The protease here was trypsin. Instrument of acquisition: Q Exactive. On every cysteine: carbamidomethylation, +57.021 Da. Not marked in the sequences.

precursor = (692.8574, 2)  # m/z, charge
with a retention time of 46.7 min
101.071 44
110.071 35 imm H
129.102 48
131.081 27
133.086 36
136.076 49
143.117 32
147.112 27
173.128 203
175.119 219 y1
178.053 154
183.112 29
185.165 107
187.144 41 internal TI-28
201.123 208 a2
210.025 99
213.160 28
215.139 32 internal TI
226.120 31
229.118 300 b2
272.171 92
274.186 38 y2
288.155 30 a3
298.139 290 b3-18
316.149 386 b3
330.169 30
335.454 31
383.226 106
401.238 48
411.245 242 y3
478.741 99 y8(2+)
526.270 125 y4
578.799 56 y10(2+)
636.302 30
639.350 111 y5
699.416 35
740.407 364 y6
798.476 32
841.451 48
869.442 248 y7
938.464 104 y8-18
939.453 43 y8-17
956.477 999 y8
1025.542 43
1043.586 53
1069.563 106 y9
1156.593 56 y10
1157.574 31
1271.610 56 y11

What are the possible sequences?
{"LDSISETIDHVR": 0.99}

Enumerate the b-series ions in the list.
b2 and b3.

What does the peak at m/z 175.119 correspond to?
m/z 175.119 is labelled y1, which refers to the last residue (R), charge 1+.